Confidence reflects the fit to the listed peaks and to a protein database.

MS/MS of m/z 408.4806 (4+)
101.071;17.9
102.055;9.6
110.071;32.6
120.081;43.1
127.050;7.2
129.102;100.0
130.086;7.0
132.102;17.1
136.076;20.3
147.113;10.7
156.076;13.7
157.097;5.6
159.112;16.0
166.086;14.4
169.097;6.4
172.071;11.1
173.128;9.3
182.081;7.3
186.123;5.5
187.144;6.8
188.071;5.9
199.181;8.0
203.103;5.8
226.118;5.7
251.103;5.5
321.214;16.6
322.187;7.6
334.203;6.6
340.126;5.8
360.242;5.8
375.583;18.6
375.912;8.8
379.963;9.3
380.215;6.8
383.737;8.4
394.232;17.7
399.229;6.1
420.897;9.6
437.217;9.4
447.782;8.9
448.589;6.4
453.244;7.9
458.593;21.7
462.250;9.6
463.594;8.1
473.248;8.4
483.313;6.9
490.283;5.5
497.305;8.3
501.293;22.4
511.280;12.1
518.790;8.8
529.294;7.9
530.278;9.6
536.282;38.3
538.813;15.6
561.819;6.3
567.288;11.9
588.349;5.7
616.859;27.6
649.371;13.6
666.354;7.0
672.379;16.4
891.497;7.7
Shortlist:
1. VGNQGVGKNKIVDRF, almost certain, 99%
Mods: none; Elemental formula: C71H119N23O21; Calculated monoisotopic mass: 1629.8951 Da; Backbone bonds with an ion: 11 of 14; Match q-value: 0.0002; Source protein: von Willebrand factor A domain-containing protein 8 (VWA8, A3KMH1); Residues: 780-794; Organism: Homo sapiens; Measured neutral mass: 1629.893 Da; Stretches of unproven order: N3-Q4, G7-K8, N9-K10
What each peak is:
imm Q: 101.071
imm F: 120.081
a2: 129.102
b2: 157.097
y1: 166.086
int GN: 172.071
int GK: 186.123
y2: 322.187
y3: 437.217
y8-H2O++: 501.293
y14+++: 511.280
y4: 536.282
y9++: 538.813
y10++: 588.349
y11++: 616.859
y5: 649.371
y12-NH3++: 672.379
y7: 891.497

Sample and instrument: The biological source of the sample is Homo sapiens. Recorded for this sample: material: prefrontal cortex, sarkosyl-insoluble filament extract; clinical group: FTLD-TDP type C; extract: sarkosyl-insoluble, chymotrypsin digest; fraction: 4. The digesting enzyme was chymotrypsin. Instrument: Q Exactive Plus (fragmentation by HCD).